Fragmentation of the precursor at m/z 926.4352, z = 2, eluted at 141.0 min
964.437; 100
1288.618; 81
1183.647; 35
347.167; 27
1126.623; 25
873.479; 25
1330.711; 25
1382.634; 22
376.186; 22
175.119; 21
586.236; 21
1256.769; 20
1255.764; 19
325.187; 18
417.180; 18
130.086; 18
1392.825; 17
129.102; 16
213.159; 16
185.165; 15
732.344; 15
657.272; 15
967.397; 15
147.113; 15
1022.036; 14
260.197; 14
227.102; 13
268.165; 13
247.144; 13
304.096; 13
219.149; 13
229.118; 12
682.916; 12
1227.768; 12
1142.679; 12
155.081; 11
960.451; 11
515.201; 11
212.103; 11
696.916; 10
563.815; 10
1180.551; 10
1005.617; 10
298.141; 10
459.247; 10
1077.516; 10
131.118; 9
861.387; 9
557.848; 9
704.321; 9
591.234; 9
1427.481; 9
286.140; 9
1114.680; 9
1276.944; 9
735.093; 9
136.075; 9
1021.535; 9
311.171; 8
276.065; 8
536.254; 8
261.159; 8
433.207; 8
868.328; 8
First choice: LGMDFPNLPYLEDGDR (secure)
Modifications: none
Chemical formula: C82H122N20O27S
Monoisotopic mass: 1850.8509 Da
Mass error: +2.7 ppm
Explained intensity: 30%
Bonds covered: 8 of 15
Neutral mass: 1850.856 Da
Interpreted peaks: 964.437: y8, 1288.618: y11, 347.167: y3, 175.119: y1, 325.187: internal PNL, 417.180: b4, 304.096: internal GMD, 1077.516: y9, 704.321: y6, 591.234: y5, 136.075: imm(Y)
Likely interfering peptide: FVEFFGPGVAQLSIADR/2 at m/z 926.98, with 247.144: b2, 376.186: b3, 873.479: y8, 1126.623: y11, 1183.647: y12, 1330.711: y13

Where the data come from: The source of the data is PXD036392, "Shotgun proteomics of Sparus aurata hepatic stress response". The specimen is from Sparus aurata. Conditions of this sample: material: liver; trial: hypoxia; time: 48 h. Protein cleavage by trypsin. Instrument: Q Exactive.